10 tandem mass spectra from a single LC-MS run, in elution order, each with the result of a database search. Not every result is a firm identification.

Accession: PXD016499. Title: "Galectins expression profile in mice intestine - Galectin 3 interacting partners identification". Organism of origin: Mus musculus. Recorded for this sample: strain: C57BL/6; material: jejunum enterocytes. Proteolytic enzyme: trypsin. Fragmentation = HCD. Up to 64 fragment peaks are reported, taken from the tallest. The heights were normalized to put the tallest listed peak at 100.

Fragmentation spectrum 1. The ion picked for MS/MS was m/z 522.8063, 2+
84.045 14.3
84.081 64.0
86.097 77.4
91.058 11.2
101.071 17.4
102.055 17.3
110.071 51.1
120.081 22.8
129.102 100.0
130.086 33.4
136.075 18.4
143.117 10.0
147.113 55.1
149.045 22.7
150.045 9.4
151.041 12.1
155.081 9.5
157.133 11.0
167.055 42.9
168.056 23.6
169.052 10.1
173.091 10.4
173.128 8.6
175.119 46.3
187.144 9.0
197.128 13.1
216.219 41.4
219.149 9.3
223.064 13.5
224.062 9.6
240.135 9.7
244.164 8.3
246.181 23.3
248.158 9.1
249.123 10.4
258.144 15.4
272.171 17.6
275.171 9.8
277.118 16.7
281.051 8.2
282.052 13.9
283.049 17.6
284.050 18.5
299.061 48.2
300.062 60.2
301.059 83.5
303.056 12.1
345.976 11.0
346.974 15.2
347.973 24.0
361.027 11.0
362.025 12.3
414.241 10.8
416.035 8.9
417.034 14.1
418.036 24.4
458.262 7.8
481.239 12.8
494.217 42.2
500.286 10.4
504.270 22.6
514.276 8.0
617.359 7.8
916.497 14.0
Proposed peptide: KDAIAASIQK [90%]
Chemical formula: C45H81N13O15 | Order taken from the database: D2-I4, A5-I8
Identified fragments: [(84.045, "Q-17 immonium"), (84.081, "K-17 immonium"), (86.097, "L/I immonium"), (101.071, "Q immonium"), (129.102, "y1-18"), (130.086, "y1-17"), (147.113, "y1"), (258.144, "y2-17"), (275.171, "y2"), (458.262, "y4-17"), (617.359, "y6"), (916.497, "y9")]

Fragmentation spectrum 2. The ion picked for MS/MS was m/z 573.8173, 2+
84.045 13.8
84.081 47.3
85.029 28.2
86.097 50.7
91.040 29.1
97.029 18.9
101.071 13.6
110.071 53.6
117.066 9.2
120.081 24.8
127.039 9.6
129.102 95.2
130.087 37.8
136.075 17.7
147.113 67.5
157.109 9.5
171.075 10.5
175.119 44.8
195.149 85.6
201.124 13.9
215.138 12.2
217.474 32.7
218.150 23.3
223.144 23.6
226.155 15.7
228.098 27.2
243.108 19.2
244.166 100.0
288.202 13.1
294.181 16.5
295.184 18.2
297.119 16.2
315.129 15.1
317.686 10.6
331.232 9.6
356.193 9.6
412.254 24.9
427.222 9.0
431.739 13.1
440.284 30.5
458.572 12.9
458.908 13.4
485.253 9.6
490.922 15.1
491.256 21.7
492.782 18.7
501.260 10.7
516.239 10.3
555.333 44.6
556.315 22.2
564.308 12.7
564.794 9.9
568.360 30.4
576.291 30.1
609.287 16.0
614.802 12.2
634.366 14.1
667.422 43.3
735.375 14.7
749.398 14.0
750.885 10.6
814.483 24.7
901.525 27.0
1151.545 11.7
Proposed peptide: GSTSFVRPPAK [99%]
Chemical formula: C51H83N15O15 | Order taken from the database: G1-T3
Identified fragments: [(84.081, "K-17 immonium"), (117.066, "a2"), (120.081, "F immonium"), (129.102, "y1-18"), (130.087, "y1-17"), (147.113, "y1"), (201.124, "y2-17"), (218.150, "y2"), (228.098, "b3-18"), (315.129, "b4-18"), (412.254, "y4"), (492.782, "y9-18^2"), (568.360, "y5"), (667.422, "y6"), (735.375, "b7"), (814.483, "y7"), (901.525, "y8")]

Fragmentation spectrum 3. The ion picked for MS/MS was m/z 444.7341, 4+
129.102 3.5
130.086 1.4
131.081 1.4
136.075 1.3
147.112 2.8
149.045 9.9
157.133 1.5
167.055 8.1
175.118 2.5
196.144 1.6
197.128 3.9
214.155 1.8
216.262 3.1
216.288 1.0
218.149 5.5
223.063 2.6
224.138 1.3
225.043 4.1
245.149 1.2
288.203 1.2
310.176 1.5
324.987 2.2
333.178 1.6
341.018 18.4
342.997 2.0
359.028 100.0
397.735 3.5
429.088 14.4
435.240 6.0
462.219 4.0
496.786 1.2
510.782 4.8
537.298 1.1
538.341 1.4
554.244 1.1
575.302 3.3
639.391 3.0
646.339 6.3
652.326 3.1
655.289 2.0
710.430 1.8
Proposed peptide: ASGLHAADQNTATHLIR [90%]
Chemical formula: C74H122N26O25 | Order taken from the database: A1-T11, H14-L15
Identified fragments: [(131.081, "a2"), (175.118, "y1"), (288.203, "y2"), (397.735, "y7-17^2"), (538.341, "y4"), (639.391, "y5"), (710.430, "y6")]

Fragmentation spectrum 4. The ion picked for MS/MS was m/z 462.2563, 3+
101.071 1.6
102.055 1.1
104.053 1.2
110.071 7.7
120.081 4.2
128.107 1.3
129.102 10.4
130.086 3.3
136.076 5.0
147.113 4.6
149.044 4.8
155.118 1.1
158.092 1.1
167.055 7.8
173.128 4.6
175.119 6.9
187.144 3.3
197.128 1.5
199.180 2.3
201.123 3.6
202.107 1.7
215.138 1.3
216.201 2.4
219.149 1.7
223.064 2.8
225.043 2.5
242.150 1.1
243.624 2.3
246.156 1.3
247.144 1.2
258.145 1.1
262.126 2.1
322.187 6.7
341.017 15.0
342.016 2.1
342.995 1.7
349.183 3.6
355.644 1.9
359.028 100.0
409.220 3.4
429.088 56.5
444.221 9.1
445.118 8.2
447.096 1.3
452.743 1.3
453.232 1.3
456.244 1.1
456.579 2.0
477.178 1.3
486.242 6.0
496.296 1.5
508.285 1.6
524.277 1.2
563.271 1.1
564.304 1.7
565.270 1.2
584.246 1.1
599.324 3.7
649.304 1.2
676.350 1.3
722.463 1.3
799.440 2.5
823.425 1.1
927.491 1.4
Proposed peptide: KESLQSLLHSSR [90%]
Chemical formula: C58H101N19O20 | Order taken from the database: K1-E2, S3-L4, S6-L7
Identified fragments: [(101.071, "Q immonium"), (102.055, "E immonium"), (110.071, "H immonium"), (158.092, "y1-17"), (175.119, "y1"), (243.624, "y4^2"), (258.145, "b2"), (349.183, "y3"), (456.579, "precursor-17^3"), (486.242, "y4"), (599.324, "y5"), (799.440, "y7"), (927.491, "y8")]

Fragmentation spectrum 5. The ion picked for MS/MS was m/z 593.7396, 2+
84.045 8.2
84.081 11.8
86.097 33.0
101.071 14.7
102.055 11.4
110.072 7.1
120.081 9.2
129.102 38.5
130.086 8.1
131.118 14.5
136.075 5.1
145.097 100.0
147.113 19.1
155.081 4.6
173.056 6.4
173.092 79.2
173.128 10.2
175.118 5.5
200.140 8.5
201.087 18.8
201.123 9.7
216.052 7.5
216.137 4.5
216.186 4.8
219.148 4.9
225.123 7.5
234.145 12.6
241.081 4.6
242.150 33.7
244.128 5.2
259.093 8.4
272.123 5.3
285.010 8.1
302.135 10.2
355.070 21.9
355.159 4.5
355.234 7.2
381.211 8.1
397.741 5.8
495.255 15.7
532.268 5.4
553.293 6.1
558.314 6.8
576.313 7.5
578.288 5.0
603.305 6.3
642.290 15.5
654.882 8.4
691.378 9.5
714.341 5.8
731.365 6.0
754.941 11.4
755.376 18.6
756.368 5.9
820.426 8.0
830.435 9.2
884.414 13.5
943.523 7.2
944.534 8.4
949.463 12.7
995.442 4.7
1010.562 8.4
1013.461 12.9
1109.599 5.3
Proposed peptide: unknown
Seems to contain ions of: LQLVQAGQAEK, 2+, precursor 592.84. Ions: y1 147.113, b2 242.150, b3 355.234, y6 603.305, y7 731.365, y8 830.435, y9 943.523

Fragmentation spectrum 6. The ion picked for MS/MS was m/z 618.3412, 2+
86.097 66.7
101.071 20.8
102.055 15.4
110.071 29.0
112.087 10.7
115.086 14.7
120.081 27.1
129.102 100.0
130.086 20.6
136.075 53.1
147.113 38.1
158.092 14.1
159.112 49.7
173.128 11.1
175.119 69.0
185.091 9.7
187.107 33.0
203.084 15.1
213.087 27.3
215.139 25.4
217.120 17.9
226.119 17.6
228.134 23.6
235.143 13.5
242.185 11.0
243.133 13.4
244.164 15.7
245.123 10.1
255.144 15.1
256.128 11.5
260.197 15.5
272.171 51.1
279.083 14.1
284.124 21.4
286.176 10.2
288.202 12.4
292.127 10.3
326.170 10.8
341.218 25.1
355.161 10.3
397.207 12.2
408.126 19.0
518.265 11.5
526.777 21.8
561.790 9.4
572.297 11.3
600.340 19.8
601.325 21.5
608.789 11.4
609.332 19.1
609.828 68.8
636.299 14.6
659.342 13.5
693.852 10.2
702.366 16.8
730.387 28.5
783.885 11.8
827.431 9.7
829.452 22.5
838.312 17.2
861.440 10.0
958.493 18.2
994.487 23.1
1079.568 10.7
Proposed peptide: REVEYIALSR [90%]
Chemical formula: C54H90N16O17 | Order taken from the database: E2-A7, L8-S9
Identified fragments: [(86.097, "L/I immonium"), (102.055, "E immonium"), (112.087, "R-17 immonium"), (136.075, "Y immonium"), (158.092, "y1-17"), (175.119, "y1"), (245.123, "y2-17"), (609.332, "precursor-18^2"), (609.828, "precursor-17^2"), (861.440, "b7"), (1079.568, "y9")]

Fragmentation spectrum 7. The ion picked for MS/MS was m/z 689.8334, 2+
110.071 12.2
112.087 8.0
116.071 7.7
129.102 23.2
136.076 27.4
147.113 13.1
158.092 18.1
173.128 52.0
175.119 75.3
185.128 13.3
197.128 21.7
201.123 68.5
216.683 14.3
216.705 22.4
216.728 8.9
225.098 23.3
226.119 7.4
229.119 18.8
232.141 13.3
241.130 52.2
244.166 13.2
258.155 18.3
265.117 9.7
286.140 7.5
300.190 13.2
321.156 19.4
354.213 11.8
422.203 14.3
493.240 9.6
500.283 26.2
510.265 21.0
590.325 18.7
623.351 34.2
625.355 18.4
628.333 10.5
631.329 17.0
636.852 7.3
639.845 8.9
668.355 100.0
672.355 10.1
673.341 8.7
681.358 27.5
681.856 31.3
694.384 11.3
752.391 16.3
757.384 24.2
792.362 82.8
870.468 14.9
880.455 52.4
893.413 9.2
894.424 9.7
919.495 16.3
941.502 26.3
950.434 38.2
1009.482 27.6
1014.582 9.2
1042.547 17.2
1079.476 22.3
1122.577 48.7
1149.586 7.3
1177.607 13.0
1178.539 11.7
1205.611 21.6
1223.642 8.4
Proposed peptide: SIVEGTPAYNDGR [99%]
Chemical formula: C58H91N17O22 | Order taken from the database: S1-I2, P7-D11
Identified fragments: [(112.087, "R-17 immonium"), (136.076, "Y immonium"), (158.092, "y1-17"), (173.128, "a2"), (175.119, "y1"), (201.123, "b2"), (232.141, "y2"), (286.140, "VEG internal"), (300.190, "b3"), (792.362, "y7"), (893.413, "y8"), (894.424, "y8 M+1"), (950.434, "y9"), (1079.476, "y10"), (1178.539, "y11")]
Another precursor seems to contribute: TRLEQEIATYR, 2+, precursor 690.37. Ions: b2 258.155, b4 500.283, y4 510.265, y5 623.351, y6 752.391, b6 757.384, b7 870.468, y7 880.455, b8 941.502, b9 1042.547, y9 1122.577, b10 1205.611

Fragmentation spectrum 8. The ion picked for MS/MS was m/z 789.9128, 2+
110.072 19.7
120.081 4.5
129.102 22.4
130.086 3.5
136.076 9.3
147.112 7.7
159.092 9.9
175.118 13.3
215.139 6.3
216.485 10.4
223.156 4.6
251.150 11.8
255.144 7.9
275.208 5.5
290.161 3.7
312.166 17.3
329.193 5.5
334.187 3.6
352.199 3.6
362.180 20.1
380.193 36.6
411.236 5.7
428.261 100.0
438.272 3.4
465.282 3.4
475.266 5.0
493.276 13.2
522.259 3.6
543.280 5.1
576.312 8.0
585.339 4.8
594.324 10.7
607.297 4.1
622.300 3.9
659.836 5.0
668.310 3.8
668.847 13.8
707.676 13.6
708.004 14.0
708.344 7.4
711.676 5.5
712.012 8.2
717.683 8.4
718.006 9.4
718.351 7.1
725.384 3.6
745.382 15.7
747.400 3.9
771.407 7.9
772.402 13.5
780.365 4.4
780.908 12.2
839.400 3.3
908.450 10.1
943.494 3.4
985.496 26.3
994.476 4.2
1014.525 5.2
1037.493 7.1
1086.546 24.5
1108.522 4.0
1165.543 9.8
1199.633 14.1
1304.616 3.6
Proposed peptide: EIHLTPSTDFYKK [99%]
Chemical formula: C73H111N17O22 | Order taken from the database: P6-D9
Identified fragments: [(110.072, "H immonium"), (120.081, "F immonium"), (129.102, "y1-18"), (130.086, "y1-17"), (136.076, "Y immonium"), (147.112, "y1"), (215.139, "a2"), (223.156, "IH-28 internal"), (251.150, "IH internal"), (275.208, "y2"), (352.199, "a3"), (362.180, "b3-18"), (380.193, "b3"), (438.272, "y3"), (465.282, "a4"), (475.266, "b4-18"), (493.276, "b4"), (576.312, "b5-18"), (585.339, "y4"), (594.324, "b5"), (659.836, "y11-18^2"), (668.847, "y11^2"), (708.344, "b12-17^2"), (725.384, "y12^2"), (780.908, "precursor-18^2"), (985.496, "y8"), (994.476, "b9"), (1086.546, "y9"), (1199.633, "y10"), (1304.616, "b11")]

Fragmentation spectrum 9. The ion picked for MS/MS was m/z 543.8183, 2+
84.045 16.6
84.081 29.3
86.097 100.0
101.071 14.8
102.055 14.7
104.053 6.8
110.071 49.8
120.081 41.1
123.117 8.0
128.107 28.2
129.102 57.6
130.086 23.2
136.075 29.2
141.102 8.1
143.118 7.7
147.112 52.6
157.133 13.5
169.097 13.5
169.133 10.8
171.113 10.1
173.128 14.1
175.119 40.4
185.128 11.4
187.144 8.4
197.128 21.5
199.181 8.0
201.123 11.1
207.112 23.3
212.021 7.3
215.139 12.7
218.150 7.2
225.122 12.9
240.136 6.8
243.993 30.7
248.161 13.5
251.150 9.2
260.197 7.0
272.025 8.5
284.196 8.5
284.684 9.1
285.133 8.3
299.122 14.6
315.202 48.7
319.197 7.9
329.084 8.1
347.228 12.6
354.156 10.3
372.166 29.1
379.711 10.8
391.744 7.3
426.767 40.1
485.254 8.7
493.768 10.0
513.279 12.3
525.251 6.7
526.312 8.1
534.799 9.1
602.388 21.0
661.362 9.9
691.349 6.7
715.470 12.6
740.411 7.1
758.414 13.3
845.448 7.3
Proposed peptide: SFHILAVATK [99%]
Chemical formula: C51H83N13O13 | Order taken from the database: S1-F2, L5-V7
Identified fragments: [(84.081, "K-17 immonium"), (86.097, "L/I immonium"), (110.071, "H immonium"), (120.081, "F immonium"), (129.102, "y1-18"), (130.086, "y1-17"), (147.112, "y1"), (207.112, "a2"), (248.161, "y2"), (284.196, "LAV internal"), (319.197, "y3"), (354.156, "b3-18"), (372.166, "b3"), (426.767, "y8^2"), (485.254, "b4"), (602.388, "y6"), (715.470, "y7")]

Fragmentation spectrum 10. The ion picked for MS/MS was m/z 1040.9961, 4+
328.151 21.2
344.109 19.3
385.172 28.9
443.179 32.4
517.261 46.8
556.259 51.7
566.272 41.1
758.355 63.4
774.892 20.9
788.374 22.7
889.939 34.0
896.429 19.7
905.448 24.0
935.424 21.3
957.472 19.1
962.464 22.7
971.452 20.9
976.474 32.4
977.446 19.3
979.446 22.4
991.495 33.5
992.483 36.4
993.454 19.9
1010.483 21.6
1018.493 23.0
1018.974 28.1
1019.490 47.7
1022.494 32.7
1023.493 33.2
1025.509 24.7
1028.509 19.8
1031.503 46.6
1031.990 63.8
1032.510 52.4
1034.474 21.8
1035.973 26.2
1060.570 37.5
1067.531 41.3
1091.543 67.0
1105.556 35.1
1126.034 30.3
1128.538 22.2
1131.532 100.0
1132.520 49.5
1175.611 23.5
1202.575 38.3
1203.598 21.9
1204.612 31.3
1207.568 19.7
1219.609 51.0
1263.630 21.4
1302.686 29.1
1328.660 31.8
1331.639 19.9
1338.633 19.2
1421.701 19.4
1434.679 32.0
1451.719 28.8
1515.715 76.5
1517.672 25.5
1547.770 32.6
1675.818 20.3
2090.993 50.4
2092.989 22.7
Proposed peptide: DLESLRDYVQSQLQGSEAAPETVEPSEAPVM[Oxidation]AAEPTGDK [90%]
Chemical formula: C175H278N46O69S | Order taken from the database: D1-Y8, S11-Q12, G15-A18, P20-E24, P25-S26, A32-E34, P35-K39
Identified fragments: [(328.151, "PET internal"), (385.172, "PSEA internal"), (443.179, "EPSE internal"), (517.261, "y5"), (556.259, "PETVE internal"), (566.272, "y11^2"), (758.355, "y15^2"), (788.374, "y8"), (935.424, "y9"), (992.483, "b8"), (1010.483, "b18^2"), (1034.474, "y10"), (1035.973, "y20^2"), (1067.531, "y11-64"), (1091.543, "b9"), (1131.532, "y11"), (1202.575, "y12"), (1219.609, "b10"), (1331.639, "y13"), (1434.679, "b12"), (1515.715, "y15"), (1547.770, "b13"), (1675.818, "b14"), (2090.993, "b19")]